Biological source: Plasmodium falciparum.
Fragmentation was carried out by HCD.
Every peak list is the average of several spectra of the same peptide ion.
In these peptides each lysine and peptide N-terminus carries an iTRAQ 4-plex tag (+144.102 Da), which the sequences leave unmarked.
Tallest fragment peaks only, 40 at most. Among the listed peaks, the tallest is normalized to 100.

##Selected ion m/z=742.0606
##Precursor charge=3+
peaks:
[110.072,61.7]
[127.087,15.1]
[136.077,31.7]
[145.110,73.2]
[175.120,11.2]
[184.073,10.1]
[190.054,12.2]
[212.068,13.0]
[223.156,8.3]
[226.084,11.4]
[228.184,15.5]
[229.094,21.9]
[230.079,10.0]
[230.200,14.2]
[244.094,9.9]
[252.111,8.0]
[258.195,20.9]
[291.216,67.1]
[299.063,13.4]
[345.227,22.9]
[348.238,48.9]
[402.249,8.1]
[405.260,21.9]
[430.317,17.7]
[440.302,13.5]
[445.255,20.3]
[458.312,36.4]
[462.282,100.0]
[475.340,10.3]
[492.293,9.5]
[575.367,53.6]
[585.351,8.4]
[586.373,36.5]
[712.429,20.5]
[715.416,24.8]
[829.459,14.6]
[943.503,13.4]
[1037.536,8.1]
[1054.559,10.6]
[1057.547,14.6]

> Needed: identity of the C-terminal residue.
That is lysine (K).

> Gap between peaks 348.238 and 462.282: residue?
The gap is 114.044, which matches asparagine (N), residue mass 114.043.

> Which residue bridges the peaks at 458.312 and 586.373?
The gap comes to 128.061. The residue that fits is glutamine (Q), residue mass 128.059.

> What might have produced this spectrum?
LSLQENNNINNNHINGK
Certainty: 0.99
Also possible: -

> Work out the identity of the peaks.
291.216 [y1], 348.238 [y2], 462.282 [y3], 575.367 [y4], 712.429 [y5], 1054.559 [y8], 258.195 [b1], 345.227 [b2], 458.312 [b3], 586.373 [b4], 715.416 [b5], 829.459 [b6], 943.503 [b7], 1057.547 [b8], 445.255 [y3-NH3], 1037.536 [y8-NH3], 440.302 [b3-H2O], 230.200 [a1], 430.317 [a3], 226.084 [int. EN-H2O], 229.094 [int. NN], 244.094 [int. EN], 252.111 [int. NH], 110.072 [H immonium], 145.110 [tag ion]

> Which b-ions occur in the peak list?
b1, b2, b3, b4, b5, b6, b7 and b8.

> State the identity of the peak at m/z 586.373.
m/z 586.373 is due to b4, that is, the first 4 residues (LSLQ), charge 1+.

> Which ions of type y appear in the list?
y1, y2, y3, y4, y5 and y8.